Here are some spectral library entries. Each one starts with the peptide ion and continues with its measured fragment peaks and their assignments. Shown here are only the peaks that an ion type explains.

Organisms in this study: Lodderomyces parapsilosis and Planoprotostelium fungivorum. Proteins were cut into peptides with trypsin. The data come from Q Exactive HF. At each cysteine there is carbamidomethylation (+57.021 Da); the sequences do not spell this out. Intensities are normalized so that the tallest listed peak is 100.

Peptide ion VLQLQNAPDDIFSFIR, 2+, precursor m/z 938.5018
#1 120.081 = 31 [imm F]
#2 175.119 = 43 [y1]
#3 185.165 = 61 [a2]
#4 213.160 = 46 [b2]
#5 214.157 = 24 [int LQ-CO]
#6 242.150 = 61 [int LQ]
#7 288.202 = 13 [y2]
#8 314.145 = 9 [int QNA]
#9 328.114 = 16 [int PDD]
#10 341.219 = 89 [b3]
#11 356.191 = 10 [int LQN]
#12 370.210 = 16 [int QLQ]
#13 435.275 = 9 [y3]
#14 441.197 = 14 [int PDDI]
#15 454.298 = 10 [b4]
#16 546.283 = 11 [y9-H2O^2+]
#17 669.370 = 20 [y5]
#18 679.386 = 16 [b6-NH3]
#19 782.453 = 66 [y6]
#20 897.483 = 51 [y7]
#21 1109.564 = 100 [y9]
#22 1180.598 = 32 [y10]
#23 1294.650 = 37 [y11]
#24 1422.683 = 16 [y12]
Confidence: firm

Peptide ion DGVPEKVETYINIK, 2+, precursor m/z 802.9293
#1 129.102 = 100 [y1-H2O]
#2 130.086 = 30 [y1-NH3]
#3 136.076 = 86 [imm Y]
#4 147.113 = 50 [y1]
#5 173.056 = 20 [b2]
#6 244.130 = 15 [a3]
#7 260.196 = 48 [y2]
#8 272.127 = 18 [b3]
#9 355.198 = 48 [int PEK]
#10 357.211 = 19 [y3-NH3]
#11 374.240 = 41 [y3]
#12 454.266 = 39 [int VPEK]
#13 487.329 = 18 [y4]
#14 583.308 = 11 [int PEKVE]
#15 650.398 = 13 [y5]
#16 751.440 = 17 [y6]
#17 880.474 = 32 [y7]
#18 979.540 = 30 [y8]
#19 1107.650 = 17 [y9]
#20 1333.724 = 21 [y11]
Confidence: firm

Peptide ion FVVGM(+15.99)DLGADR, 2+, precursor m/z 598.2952
#1 120.081 = 100 [imm F]
#2 129.102 = 19 [int VG-CO]
#3 157.097 = 6 [int VG]
#4 175.119 = 35 [y1]
#5 187.071 = 14 [int AD]
#6 219.149 = 80 [a2]
#7 247.144 = 29 [b2]
#8 361.187 = 7 [y3]
#9 418.205 = 14 [y4]
#10 531.289 = 29 [y5]
#11 646.315 = 10 [y6]
#12 786.372 = 34 [y8-CH4SO]
#13 885.440 = 33 [y9-CH4SO]
#14 949.440 = 9 [y9]
Confidence: firm

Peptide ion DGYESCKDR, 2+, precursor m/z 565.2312
#1 136.076 = 100 [imm Y]
#2 175.120 = 19 [y1]
#3 193.098 = 10 [int GY-CO]
#4 221.093 = 4 [int GY]
#5 289.134 = 5 [int CK]
#6 418.242 = 6 [y3]
#7 578.276 = 12 [y4]
#8 665.303 = 30 [y5]
#9 776.335 = 6 [y6-H2O]
#10 794.346 = 15 [y6]
Confidence: firm

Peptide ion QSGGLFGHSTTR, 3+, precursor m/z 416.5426
#1 120.081 = 100 [imm F]
#2 143.117 = 12 [int GL-CO]
#3 145.061 = 6 [int SG]
#4 158.092 = 16 [y1-NH3]
#5 167.093 = 11 [int GH-CO]
#6 171.112 = 7 [int GL]
#7 175.119 = 45 [y1]
#8 195.088 = 16 [int GH]
#9 198.087 = 10 [b2-H2O]
#10 199.071 = 8 [b2-NH3]
#11 202.083 = 5 [int SGG]
#12 225.098 = 8 [int HS]
#13 228.133 = 8 [int GGL]
#14 292.150 = 7 [y5-H2O^2+]
#15 301.155 = 9 [y5^2+]
#16 312.128 = 17 [b4-H2O]
#17 320.660 = 7 [y6-H2O^2+]
#18 329.666 = 10 [y6^2+]
#19 342.156 = 8 [int FGH]
#20 377.212 = 18 [y3]
#21 403.198 = 7 [y7^2+]
#22 425.214 = 16 [b5-H2O]
#23 446.234 = 6 [y4-H2O]
#24 464.246 = 71 [y4]
#25 601.305 = 23 [y5]
#26 629.305 = 8 [b7-H2O]
#27 658.325 = 48 [y6]
#28 805.395 = 22 [y7]
Confidence: firm